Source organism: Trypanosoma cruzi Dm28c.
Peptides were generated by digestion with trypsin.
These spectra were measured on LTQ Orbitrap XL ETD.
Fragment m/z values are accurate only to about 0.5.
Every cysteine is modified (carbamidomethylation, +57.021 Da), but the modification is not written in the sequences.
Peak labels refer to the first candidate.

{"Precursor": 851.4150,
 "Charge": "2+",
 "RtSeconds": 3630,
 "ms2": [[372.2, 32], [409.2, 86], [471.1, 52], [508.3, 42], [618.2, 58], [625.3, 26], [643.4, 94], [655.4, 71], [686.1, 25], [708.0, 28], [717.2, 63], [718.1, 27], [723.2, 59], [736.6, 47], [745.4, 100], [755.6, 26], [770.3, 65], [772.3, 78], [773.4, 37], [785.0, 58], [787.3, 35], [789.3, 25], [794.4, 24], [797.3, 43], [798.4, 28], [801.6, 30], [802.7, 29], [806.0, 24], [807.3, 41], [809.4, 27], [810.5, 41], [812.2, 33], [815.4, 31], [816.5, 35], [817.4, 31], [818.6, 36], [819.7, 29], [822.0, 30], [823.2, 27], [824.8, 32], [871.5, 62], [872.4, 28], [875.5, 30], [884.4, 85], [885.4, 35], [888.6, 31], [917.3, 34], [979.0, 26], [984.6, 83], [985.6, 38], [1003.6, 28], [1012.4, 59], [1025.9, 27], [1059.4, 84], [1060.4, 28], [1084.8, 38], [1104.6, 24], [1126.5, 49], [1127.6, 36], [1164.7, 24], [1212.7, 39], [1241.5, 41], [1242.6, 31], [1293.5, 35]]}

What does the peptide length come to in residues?
The peptide is 14 residues long.

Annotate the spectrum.
409.2 y3 +SFR
508.3 y4 +V
655.4 y5 +F
770.3 y6 +D
884.4 y7 +N
1012.4 y8 +Q
1126.5 y9 +N
1241.5 y10 +D
745.4 y12²⁺ +TF
1293.5 b11
885.4 y7 M+1
1127.6 y9 M+1
1242.6 y10 M+1

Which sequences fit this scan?
VLTFDNQNDFVSFR
Posterior probability: 0.99

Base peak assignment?
m/z 745.4 = y12²⁺; the last 12 residues (TFDNQNDFVSFR), charge 2+.